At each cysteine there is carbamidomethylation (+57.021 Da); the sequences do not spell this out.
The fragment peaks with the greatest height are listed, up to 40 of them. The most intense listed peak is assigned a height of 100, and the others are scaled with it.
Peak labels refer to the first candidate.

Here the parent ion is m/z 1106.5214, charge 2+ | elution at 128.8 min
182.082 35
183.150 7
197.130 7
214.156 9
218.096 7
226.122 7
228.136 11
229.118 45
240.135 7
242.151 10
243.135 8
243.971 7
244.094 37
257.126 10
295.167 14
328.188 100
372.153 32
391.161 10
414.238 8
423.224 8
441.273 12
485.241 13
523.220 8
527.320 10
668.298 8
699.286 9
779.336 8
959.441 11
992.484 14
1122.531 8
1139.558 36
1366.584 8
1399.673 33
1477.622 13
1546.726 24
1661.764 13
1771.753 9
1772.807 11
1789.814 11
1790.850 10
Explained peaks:
182.082	y1 +Y
295.167	y2 +L
423.224	y3 +Q
1771.753	y14
229.118	b2 +ID
328.188	b3 +V
441.273	b4 +I
992.484	b9
1139.558	b10 +F
1399.673	b12 +PY
1546.726	b13 +F
1661.764	b14 +D
1789.814	b15 +Q
959.441	b16 2+ +Q
1122.531	b10-NH3
1772.807	b15-NH3
214.156	internal QL-CO
228.136	internal IN
242.151	internal QL
244.094	internal DQ
257.126	internal QQ
372.153	internal DQQ
391.161	internal FDQ
523.220	internal PYFD
779.336	internal PYFDQQ
Shortlist:
- IDVINANDHFPYFDQQLY (0.90)
Mods: none
Molecular formula: C103H142N24O31
Calculated mass: 2211.0273 Da
Cleavages seen: 11 of 17
Measured neutral mass: 2211.028 Da
Termini: one end was not made by the enzyme
Order not fixed by the main ion series: I1-D2, N5-H9, P11-Y12

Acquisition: Species sampled: Nematostella vectensis. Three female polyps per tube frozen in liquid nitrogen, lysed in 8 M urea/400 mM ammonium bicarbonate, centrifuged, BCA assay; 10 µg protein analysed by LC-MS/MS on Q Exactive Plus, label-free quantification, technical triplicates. Experimental condition: material: whole polyps (3 females pooled); strain: North Carolina population; treatment: control (20 °C, normal conditions). Protein digestion was performed with trypsin. Fragmentation method: HCD.